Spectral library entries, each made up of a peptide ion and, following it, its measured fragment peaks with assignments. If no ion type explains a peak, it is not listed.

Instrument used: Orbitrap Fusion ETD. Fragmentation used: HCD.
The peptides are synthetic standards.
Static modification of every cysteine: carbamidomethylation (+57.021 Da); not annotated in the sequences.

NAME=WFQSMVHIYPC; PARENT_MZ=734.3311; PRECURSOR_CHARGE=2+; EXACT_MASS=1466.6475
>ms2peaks
110.072, 9 "Imm-H"
120.081, 12 "Imm-F"
136.075, 5 "Imm-Y"
159.091, 20 "Imm-W"
179.048, 18 "y1"
276.101, 100 "y2"
306.160, 22 "a2"
334.156, 8 "b2"
439.164, 13 "y3"
450.198, 5 "b7-17^2"
455.206, 6 "int. SMVH"
916.417, 11 "b7"
1006.464, 13 "y8"
1012.459, 8 "b8-17"
1029.486, 13 "b8"
1117.477, 6 "y9-17"
1134.511, 6 "y9"
1175.533, 6 "b9-17"
1192.566, 11 "b9"
//
Estimated probability: 0.99

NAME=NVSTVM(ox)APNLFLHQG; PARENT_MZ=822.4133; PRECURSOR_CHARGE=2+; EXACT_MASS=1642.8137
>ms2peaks
110.071, 12 "Imm-H"
169.097, 12 "int. AP"
186.123, 96 "a2"
187.071, 12 "y2-17"
214.118, 67 "b2"
283.140, 14 "b3-18"
301.151, 11 "b3"
341.156, 45 "y3"
384.186, 31 "b4-18"
454.239, 15 "y4"
483.257, 13 "b5-18"
601.308, 23 "y5"
925.486, 100 "y8"
996.527, 48 "y9"
1079.561, 24 "y10-64"
1143.560, 56 "y10"
1242.620, 17 "y11"
1366.717, 13 "y13-64"
1430.705, 28 "y13"
//
Estimated probability: 0.99

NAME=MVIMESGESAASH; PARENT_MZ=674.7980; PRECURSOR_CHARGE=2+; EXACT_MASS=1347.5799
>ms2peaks
104.053, 6 "Imm-M"
110.071, 8 "Imm-H"
156.076, 21 "y1"
203.121, 98 "a2"
217.136, 27 "int. IM-28"
231.116, 100 "b2"
243.108, 23 "y2"
245.132, 20 "int. IM"
261.092, 10 "int. ME"
314.144, 7 "y3"
344.199, 39 "b3"
374.173, 7 "int. IME"
472.218, 18 "y5"
658.276, 25 "y7"
745.307, 48 "y8"
856.346, 16 "y9-18"
874.349, 51 "y9"
1005.389, 64 "y10"
1118.479, 47 "y11"
//
Estimated probability: 0.99